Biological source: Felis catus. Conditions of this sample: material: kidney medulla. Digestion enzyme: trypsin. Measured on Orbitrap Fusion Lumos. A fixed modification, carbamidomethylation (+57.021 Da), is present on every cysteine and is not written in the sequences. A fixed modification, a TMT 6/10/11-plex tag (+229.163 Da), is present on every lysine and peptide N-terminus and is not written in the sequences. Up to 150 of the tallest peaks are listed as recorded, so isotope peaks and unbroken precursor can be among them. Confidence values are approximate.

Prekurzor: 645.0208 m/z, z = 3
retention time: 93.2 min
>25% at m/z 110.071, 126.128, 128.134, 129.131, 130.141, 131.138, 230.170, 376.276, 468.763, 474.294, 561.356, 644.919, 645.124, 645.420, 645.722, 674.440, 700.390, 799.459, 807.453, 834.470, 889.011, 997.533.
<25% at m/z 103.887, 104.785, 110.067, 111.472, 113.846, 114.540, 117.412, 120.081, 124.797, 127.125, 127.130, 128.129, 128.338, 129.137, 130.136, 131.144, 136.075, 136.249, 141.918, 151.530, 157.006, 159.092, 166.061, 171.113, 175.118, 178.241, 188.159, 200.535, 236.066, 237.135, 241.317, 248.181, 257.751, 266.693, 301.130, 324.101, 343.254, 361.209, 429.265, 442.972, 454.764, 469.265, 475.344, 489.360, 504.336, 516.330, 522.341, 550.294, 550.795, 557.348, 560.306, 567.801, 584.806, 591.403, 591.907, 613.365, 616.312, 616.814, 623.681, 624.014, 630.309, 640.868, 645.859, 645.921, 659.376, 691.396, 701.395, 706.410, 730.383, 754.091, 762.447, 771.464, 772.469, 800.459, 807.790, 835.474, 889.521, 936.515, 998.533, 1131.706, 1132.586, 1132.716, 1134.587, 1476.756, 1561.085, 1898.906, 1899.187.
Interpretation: MLPEVHYCLGQK, 99%
Mods: only the fixed ones; Molecular formula: C81[13C]8H143N19[15N]2O22S2; Calculated monoisotopic mass: 1932.0367 Da; Share of listed intensity explained: 60%; Bond coverage: 10 of 11; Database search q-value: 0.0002; Organism: Felis catus; Neutral mass: 1932.041 Da; Stretches of unproven order: P3-E4
Fragment matches:
130.141  reporter
799.459  b5
700.390  b4
110.071  imm. H
561.356  y3
230.170  cleaved tag
376.276  y1
834.470  y5
129.131  reporter
997.533  y6
468.763  b6++
128.134  reporter
126.128  reporter
674.440  y4
131.138  reporter
474.294  b2
771.464  a5
800.459  b5 13C
127.125  reporter
136.075  imm. Y
361.209  b1
469.265  b6++ 13C
998.533  y6 13C
237.135  int(VH)
630.309  b8++
936.515  b6
550.294  b7++
701.395  b4 13C
129.137  reporter
1134.587  y7
835.474  y5 13C
567.801  y7++
772.469  a5 13C
131.144  reporter
130.136  reporter
301.130  int(HY)
504.336  y2
128.129  reporter
171.113  int(LG)
324.101  int(YC)
730.383  y10++
550.795  b7++ 13C
127.130  reporter